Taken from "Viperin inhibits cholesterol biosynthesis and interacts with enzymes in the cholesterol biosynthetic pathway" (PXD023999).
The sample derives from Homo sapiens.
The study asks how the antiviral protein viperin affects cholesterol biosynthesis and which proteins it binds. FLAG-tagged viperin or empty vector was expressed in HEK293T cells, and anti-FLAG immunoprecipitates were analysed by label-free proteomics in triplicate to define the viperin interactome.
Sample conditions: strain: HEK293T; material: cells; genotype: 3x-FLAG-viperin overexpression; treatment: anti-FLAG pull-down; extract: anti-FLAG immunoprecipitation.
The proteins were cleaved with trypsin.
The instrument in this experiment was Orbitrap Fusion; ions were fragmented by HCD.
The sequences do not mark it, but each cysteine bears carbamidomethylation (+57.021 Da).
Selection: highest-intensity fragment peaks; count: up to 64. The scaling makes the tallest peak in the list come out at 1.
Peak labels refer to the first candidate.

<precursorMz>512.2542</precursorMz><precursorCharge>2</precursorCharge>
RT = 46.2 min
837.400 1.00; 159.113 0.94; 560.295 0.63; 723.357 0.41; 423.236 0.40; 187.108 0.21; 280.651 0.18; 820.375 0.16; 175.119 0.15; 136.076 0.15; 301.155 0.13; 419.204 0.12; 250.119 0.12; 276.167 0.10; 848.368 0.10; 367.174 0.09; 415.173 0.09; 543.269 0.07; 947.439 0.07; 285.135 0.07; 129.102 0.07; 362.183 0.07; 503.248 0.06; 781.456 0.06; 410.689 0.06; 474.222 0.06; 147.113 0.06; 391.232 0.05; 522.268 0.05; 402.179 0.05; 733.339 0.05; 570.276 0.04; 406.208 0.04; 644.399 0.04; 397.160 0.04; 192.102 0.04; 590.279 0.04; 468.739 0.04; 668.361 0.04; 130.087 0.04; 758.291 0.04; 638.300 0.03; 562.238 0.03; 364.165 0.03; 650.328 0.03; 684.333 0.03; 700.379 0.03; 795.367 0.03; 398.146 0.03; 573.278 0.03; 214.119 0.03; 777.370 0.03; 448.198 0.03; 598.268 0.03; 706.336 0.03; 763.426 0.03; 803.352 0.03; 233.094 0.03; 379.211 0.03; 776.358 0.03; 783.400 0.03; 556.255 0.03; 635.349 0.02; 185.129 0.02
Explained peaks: {"y1 +R": 175.119, "y2 +T": 276.167, "y3 +F": 423.236, "y4 +H": 560.295, "y4++": 280.651, "y5 +Y": 723.357, "y5++": 362.183, "y6 +N": 837.400, "y6++": 419.204, "y7++ +V": 468.739, "b2 +SV": 187.108, "b3 +N": 301.155, "y3-NH3": 406.208, "y4-NH3": 543.269, "y5-NH3": 706.336, "y6-NH3": 820.375, "y6-NH3++": 410.689, "a2": 159.113, "prec-H2O++": 503.248, "VN internal": 214.119, "HF internal": 285.135, "NYH internal": 415.173, "YHF internal": 448.198, "NYHF internal": 562.238, "imm(Y)": 136.076}
Peptide: SVNYHFTR
Confidence: very strong, 99%
Modifications: none | Molecular formula: C46H66N14O13 | Calculated mass: 1022.4934 Da | Peptide ends: one end was not made by the enzyme